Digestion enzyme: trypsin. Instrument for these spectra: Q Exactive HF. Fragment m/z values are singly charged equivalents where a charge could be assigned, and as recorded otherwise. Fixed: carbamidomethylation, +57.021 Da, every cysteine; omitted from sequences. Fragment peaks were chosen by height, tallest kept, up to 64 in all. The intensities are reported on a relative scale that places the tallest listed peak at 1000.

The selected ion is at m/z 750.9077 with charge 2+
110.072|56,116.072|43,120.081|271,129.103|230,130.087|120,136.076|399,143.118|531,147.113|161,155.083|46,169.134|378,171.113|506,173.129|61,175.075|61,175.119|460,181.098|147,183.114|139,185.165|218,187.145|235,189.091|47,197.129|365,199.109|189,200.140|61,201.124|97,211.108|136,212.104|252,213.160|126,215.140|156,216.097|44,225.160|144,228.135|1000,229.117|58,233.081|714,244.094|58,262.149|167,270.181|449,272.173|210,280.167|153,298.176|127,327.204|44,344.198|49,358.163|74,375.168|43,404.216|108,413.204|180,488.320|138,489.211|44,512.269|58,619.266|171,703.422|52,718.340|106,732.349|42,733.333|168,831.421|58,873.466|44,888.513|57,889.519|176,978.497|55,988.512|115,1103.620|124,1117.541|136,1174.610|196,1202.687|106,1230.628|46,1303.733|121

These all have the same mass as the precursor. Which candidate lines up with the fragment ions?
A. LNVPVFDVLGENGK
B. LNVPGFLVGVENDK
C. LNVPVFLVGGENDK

C, namely LNVPVFLVGGENDK. b and y ions matched in the spectrum: 6 for A, 5 for B and 8 for C.

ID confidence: 0.99
Peak identities: 147.11 [y1], 619.27 [y6], 718.34 [y7], 831.42 [y8], 978.50 [y9], 1174.61 [y11], 228.14 [b2], 327.20 [b3], 129.10 [y1-H2O], 130.09 [y1-NH3], 211.11 [b2-NH3], 200.14 [a2], 244.09 [int GGE], 270.18 [int LVG], 344.20 [int PVF], 120.08 [immonium F]